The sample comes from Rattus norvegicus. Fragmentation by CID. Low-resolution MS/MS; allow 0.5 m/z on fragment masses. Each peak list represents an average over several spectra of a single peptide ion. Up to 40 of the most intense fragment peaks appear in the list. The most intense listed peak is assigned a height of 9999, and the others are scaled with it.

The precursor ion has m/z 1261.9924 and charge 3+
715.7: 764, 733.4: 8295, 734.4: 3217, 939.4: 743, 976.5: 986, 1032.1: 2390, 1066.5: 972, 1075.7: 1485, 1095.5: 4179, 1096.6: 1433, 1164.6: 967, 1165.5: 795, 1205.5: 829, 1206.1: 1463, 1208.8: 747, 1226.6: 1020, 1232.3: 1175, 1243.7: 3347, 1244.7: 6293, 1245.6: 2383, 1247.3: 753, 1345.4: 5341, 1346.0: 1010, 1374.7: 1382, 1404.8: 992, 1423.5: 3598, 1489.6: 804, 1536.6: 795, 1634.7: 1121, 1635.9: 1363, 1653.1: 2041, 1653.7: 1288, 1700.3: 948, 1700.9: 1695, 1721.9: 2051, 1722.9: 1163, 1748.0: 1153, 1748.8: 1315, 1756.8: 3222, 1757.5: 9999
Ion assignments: y6 733.4, y24²⁺ 1345.4, b10 or y29³⁺ 1095.5, y25²⁺ 1423.5, b32²⁺ 1756.8, y6 isotope 734.4, y18²⁺ 1032.1, b16 1721.9, y19²⁺ 1075.7, b22²⁺ 1206.1, y12 1374.7, y22²⁺ 1232.3, b16 isotope 1722.9, b32-H2O²⁺ or y15-H2O 1748.0, y14-H2O or b15 1634.7, b26²⁺ 1404.8, y8 976.5, b20²⁺ or y19-H2O²⁺ 1066.5, y10 1164.6, b31²⁺ 1700.3, y13 1489.6, y10 isotope 1165.5, y27²⁺ 1536.6, b9 939.4
Call: AVDQSVLLLRPEAELSPSLIYDLPGMQDSNFIPR, probable
Matched intensity: 58% | Bonds covered: 13 of 33 | Protein match: Murinoglobulin-2 (Mug2, Q6IE52)